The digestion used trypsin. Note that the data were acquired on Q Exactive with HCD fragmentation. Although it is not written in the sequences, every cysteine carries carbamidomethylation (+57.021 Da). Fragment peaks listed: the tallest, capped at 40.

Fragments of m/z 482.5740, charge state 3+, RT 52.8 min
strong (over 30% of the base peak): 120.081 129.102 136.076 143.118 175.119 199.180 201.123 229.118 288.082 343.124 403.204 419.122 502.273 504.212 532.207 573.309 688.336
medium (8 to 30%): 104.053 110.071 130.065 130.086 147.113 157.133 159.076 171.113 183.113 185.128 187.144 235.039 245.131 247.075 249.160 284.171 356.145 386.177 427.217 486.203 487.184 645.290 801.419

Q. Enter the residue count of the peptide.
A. 13 amino acid residues.

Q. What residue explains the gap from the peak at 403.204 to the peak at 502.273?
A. The residue matching the gap of 99.069 is valine (V), residue mass 99.068.

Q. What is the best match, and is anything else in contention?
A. N(deam)GDMLILDAVNNR
Assignment confidence: 98%

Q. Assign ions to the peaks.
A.
104.053 → Imm-M
175.119 → y1
288.082 → b3
386.177 → y3-NH3
403.204 → y3
419.122 → b4
502.273 → y4
504.212 → a5
532.207 → b5
573.309 → y5
645.290 → b6
688.336 → y6
801.419 → y7

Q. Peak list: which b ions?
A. b3, b4, b5 and b6.

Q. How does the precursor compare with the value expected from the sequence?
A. The m/z calculates to 482.5733, so the error is +1.5 ppm.

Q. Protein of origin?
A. Phosphoenolpyruvate-protein phosphotransferase (ptsI, B6EJR1), residues 214 to 226.